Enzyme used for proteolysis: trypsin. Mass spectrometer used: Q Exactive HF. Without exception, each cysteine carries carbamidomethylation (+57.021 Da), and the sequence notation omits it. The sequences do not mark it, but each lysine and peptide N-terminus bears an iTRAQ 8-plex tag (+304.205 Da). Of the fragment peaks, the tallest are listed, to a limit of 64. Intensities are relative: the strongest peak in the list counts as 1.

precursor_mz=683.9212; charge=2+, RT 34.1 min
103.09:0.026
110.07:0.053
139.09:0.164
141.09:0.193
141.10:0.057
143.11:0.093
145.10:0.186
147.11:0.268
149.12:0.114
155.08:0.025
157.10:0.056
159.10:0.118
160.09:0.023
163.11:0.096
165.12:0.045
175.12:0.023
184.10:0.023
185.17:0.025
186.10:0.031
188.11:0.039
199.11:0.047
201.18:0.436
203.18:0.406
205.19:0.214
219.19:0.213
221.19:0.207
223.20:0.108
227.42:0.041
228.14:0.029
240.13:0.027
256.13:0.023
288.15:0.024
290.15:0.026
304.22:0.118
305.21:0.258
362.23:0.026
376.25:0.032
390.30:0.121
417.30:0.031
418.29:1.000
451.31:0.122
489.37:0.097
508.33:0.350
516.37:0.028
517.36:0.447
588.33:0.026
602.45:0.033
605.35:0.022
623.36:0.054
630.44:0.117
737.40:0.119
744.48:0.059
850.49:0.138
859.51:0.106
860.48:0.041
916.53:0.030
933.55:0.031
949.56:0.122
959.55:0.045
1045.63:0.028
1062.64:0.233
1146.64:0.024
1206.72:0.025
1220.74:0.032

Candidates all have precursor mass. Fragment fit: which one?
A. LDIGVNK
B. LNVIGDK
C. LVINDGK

LVINDGK, option C. Number of matched b and y ions: 4 for A, 6 for B and 12 for C.

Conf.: 90%
Peak annotations:
m/z 305.21: intact tag
m/z 390.30: a1
m/z 418.29: b1
m/z 451.31: y1
m/z 489.37: a2
m/z 508.33: y2
m/z 517.36: b2
m/z 602.45: a3
m/z 605.35: y3-H2O
m/z 623.36: y3
m/z 630.44: b3
m/z 737.40: y4
m/z 744.48: b4
m/z 850.49: y5
m/z 859.51: b5
m/z 916.53: b6
m/z 949.56: y6